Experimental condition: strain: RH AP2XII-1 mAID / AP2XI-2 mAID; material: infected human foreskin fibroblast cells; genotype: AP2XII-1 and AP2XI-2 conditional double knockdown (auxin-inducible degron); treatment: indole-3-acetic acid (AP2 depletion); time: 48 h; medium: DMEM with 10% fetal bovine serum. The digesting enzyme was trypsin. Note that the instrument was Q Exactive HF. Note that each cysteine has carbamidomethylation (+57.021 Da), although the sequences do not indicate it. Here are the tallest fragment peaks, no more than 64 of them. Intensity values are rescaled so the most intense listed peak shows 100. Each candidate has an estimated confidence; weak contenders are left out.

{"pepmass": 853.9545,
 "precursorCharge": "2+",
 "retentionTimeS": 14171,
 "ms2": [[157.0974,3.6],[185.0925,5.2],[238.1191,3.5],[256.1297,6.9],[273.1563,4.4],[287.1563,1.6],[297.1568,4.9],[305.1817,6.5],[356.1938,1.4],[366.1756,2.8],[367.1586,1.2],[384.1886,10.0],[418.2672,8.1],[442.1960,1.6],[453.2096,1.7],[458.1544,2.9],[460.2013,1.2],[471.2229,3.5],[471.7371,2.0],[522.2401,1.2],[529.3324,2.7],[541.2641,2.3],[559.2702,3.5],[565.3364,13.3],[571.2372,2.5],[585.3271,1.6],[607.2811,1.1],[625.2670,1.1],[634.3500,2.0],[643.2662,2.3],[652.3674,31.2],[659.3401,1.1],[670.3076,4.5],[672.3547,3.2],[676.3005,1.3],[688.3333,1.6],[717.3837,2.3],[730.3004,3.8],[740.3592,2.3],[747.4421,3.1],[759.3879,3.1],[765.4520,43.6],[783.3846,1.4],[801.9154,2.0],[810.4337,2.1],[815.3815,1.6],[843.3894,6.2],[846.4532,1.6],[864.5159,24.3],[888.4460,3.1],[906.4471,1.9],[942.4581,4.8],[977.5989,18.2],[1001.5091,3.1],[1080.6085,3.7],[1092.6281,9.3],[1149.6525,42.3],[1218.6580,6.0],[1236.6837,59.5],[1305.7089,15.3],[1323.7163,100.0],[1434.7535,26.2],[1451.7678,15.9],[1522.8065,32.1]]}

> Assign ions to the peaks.
y3 +GTK: 305.1817
y4 +L: 418.2672
y5 +F: 565.3364
y6 +S: 652.3674
y7 +L: 765.4520
y8 +V: 864.5159
y9 +L: 977.5989
y10 +D: 1092.6281
y11 +G: 1149.6525
y12 +S: 1236.6837
y13 +S: 1323.7163
y14 +Q: 1451.7678
y15 +A: 1522.8065
y16++ +P: 810.4337
b2 +SP: 185.0925
b3 +A: 256.1297
b4 +Q: 384.1886
b5 +S: 471.2229
b8 +SGD: 730.3004
b9 +L: 843.3894
b10 +V: 942.4581
y6-H2O: 634.3500
y7-H2O: 747.4421
y13-H2O: 1305.7089
y14-NH3: 1434.7535
y14-H2O++: 717.3837
y16-NH3++: 801.9154
b3-H2O: 238.1191
b4-H2O: 366.1756
b4-NH3: 367.1586
b5-H2O: 453.2096
a2: 157.0974
a4: 356.1938
internal PAQ: 297.1568

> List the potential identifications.
SPAQSSGDLVLSFLGTK
ID confidence: 99%

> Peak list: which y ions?
y3, y4, y5, y6, y7, y8, y9, y10, y11, y12, y13, y14, y15 and y16.

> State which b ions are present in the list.
b2, b3, b4, b5, b8, b9 and b10.

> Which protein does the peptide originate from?
FUSE-binding protein 2 / KH-type splicing regulatory protein (BN1205_037620, B6KT44, Toxoplasma gondii), residues 644 to 660.

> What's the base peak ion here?
Assignment for m/z 1323.7163: y13, i.e. the last 13 residues (SSGDLVLSFLGTK), charge 1+.